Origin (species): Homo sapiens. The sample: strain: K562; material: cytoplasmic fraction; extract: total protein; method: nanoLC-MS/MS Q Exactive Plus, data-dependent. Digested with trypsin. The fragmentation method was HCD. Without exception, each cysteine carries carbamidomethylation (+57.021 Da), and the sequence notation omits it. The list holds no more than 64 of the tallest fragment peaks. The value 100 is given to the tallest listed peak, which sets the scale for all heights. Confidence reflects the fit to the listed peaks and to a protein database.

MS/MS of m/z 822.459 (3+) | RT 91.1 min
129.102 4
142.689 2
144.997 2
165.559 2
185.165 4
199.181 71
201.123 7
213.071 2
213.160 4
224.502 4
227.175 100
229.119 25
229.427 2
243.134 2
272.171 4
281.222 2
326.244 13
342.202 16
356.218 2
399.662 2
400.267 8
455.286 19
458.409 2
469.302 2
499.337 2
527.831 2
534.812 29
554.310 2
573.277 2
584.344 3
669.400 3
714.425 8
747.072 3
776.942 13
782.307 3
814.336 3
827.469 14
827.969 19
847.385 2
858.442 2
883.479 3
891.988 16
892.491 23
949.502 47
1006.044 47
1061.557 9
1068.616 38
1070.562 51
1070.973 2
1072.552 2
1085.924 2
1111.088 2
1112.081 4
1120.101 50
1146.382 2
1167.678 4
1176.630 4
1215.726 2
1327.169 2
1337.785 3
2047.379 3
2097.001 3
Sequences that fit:
- ILVELDETSQGLVPEKTNVKPR [0.99]
Monoisotopic mass: 2464.3537 Da; Bond coverage: 14 of 21; Taxon: Homo sapiens
Peaks accounted for:
129.102 4 unknown
142.689 2 unknown
144.997 2 unknown
165.559 2 unknown
185.165 4 LV-CO internal
199.181 71 a2
201.123 7 VE-CO internal
213.071 2 unknown
213.160 4 LV internal
224.502 4 unknown
227.175 100 b2
229.119 25 VE internal
229.427 2 unknown
243.134 2 EL internal
272.171 4 y2
281.222 2 unknown
326.244 13 b3
342.202 16 LVE internal
356.218 2 unknown
399.662 2 unknown
400.267 8 y3
455.286 19 b4
458.409 2 unknown
469.302 2 unknown
499.337 2 y4
527.831 2 unknown
534.812 29 y9++
554.310 2 unknown
573.277 2 unknown
584.344 3 y10++
669.400 3 y12++
714.425 8 y6
747.072 3 y20+++
776.942 13 y14++
782.307 3 unknown
814.336 3 unknown
827.469 14 y15++
827.969 19 y15++ isotope
847.385 2 unknown
858.442 2 unknown
883.479 3 y16-NH3++
891.988 16 y16++
892.491 23 y16++ isotope
949.502 47 y17++
1006.044 47 y18++
1061.557 9 y19-H2O++
1068.616 38 y9
1070.562 51 y19++
1070.973 2 unknown
1072.552 2 unknown
1085.924 2 unknown
1111.088 2 y20-H2O++
1112.081 4 unknown
1120.101 50 y20++
1146.382 2 unknown
1167.678 4 y10
1176.630 4 unknown
1215.726 2 unknown
1327.169 2 unknown
1337.785 3 y12
2047.379 3 unknown
2097.001 3 unknown